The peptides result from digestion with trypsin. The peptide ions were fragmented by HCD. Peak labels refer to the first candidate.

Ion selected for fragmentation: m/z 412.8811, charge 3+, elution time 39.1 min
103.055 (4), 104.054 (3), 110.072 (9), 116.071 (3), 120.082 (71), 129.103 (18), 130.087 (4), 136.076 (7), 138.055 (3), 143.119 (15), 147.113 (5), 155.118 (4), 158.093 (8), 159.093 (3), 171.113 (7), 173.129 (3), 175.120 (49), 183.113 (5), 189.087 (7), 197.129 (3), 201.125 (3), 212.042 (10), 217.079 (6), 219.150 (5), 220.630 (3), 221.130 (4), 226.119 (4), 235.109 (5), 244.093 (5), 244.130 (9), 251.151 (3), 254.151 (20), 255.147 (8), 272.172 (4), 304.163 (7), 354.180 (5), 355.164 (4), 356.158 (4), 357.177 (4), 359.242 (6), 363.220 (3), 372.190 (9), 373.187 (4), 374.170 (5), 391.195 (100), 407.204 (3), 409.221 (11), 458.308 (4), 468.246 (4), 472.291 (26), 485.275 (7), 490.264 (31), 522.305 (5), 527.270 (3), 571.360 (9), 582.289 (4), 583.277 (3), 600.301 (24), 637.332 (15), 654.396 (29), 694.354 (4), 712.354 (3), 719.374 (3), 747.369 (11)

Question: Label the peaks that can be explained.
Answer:
175.120	y1
304.163	y2
391.195	y3
490.264	y4
637.332	y5
244.130	b2
372.190	b3
485.275	b4
600.301	b5
747.369	b6
158.093	y1-17
373.187	y3-18
374.170	y3-17
226.119	b2-18
354.180	b3-18
355.164	b3-17
468.246	b4-17
582.289	b5-18
583.277	b5-17
719.374	a6
407.204	precursor-17^3
244.093	int DQ
357.177	int DQL
120.082	imm. F

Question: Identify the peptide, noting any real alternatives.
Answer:
1) KDQLDFVSER [99%]